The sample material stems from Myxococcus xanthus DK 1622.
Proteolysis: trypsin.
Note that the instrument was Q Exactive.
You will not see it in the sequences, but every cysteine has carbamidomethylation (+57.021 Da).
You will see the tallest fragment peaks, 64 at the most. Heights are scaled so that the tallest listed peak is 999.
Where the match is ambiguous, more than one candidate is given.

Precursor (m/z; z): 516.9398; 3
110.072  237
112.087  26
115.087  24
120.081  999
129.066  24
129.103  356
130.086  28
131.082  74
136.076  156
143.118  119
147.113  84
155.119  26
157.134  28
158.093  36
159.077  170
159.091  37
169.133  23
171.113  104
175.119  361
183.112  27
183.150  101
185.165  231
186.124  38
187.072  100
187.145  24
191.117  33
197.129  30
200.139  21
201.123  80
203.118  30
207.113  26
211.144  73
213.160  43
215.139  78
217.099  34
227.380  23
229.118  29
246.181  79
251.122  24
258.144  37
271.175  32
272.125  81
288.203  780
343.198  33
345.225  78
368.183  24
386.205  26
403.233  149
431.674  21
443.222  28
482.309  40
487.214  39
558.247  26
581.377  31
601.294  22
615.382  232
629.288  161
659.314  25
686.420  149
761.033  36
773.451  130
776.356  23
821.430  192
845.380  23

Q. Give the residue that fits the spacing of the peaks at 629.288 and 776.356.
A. For a gap of 147.068, the match is phenylalanine (F), with residue mass 147.068.

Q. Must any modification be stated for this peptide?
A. No.

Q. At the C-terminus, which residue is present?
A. Arginine (R)

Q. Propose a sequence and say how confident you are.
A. DAGKDAAFSAVLDLR
Estimated probability: 0.99

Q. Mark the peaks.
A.
112.087  R-NH3 immonium
120.081  F immonium
129.066  int. AG
143.118  int. AV-CO
158.093  y1-NH3+
159.077  a2+
171.113  int. AV
175.119  y1+
185.165  int. VL-CO
186.124  int. GK
187.072  b2+
201.123  int. LD-CO
213.160  int. VL
229.118  int. LD
258.144  int. SAV
271.175  y2-NH3+
288.203  y2+
386.205  y3-NH3+
403.233  y3+
487.214  b5+
558.247  b6+
601.294  a7+
615.382  y5+
629.288  b7+
686.420  y6+
773.451  y7+
776.356  b8+
845.380  b9-H2O+